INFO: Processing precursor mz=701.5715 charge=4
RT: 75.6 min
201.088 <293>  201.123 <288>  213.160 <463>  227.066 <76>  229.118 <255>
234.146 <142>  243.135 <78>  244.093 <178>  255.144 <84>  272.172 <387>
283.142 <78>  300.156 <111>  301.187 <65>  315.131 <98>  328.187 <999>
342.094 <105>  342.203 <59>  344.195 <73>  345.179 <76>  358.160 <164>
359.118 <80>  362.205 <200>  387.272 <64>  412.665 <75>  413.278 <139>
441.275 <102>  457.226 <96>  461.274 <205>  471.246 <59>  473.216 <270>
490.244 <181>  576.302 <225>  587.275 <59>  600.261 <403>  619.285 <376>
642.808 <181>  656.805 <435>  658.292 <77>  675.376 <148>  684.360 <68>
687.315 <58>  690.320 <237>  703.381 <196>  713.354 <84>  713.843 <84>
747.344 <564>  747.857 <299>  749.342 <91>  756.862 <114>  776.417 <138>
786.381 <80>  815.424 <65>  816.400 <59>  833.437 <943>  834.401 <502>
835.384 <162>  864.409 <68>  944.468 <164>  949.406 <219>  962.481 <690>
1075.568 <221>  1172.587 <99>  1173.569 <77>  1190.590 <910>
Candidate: AEVYSHVHM[+15.9949]ELISVDQDSGAEW[+31.9898]PR, likely; alternatively AEVYSHVH[+15.9949]MELISVDQDSGAEW[+31.9898]PR, long shot
Interpreted peaks, taking the likeliest candidate: [(201.088, "b2"), (255.144, "y2-NH3"), (272.172, "y2"), (300.156, "b3"), (359.118, "internal DQD"), (413.278, "internal LISV"), (473.216, "y3-NH3"), (490.244, "y3"), (600.261, "b10 2+"), (619.285, "y4"), (656.805, "b11 2+"), (687.315, "b6"), (690.320, "y5"), (713.354, "b12 2+"), (747.344, "y6"), (747.857, "b13-H2O 2+"), (756.862, "b13 2+"), (786.381, "b7"), (835.384, "y21 3+"), (949.406, "y8")]

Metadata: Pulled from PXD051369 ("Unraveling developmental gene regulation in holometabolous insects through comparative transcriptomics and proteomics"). The sample under study is from Bombyx mori. Conditions of this sample: material: whole animal; time: egg, freshly laid (white); stage: egg. Cleaved with trypsin. Fragmentation was carried out by HCD, with Orbitrap Exploris 480 as the instrument.